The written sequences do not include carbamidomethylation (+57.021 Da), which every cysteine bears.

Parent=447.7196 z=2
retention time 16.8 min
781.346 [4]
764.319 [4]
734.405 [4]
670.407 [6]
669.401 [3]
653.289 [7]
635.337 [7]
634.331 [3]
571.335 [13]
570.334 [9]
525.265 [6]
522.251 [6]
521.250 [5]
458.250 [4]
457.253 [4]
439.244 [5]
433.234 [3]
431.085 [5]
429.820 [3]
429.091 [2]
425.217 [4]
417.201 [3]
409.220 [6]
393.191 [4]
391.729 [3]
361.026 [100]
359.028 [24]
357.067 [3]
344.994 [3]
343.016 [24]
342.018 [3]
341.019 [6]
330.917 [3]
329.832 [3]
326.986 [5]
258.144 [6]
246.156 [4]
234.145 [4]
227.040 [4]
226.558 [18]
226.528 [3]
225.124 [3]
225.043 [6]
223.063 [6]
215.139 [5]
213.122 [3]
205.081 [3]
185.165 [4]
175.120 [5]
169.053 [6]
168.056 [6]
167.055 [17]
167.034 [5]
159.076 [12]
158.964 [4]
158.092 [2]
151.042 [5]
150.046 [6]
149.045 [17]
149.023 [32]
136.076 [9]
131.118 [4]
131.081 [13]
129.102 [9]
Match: LQEDYAR (prob. 0.90)
Modified residues: none | Matched intensity: 8% | Bonds covered: 5 of 6 | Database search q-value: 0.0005 | Observed mass: 893.425 Da
Explained peaks:
175.12 y1+
246.16 y2+
409.22 y3+
653.29 y5+
781.35 y6+
158.09 y1-NH3+
764.32 y6-NH3+
225.12 b2-NH3+
136.08 Imm-Y
Probable second peptide in the scan: SAVLQM(ox)AR/2 at m/z 446.24, with b2+ 159.08, b3+ 258.14, y3+ 393.19, y4+ 521.25, y5+ 634.33

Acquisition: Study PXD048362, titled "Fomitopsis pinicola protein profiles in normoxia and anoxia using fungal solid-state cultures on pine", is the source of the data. This one is from Fomitopsis pinicola. Protease: trypsin. Run on Orbitrap Exploris 480.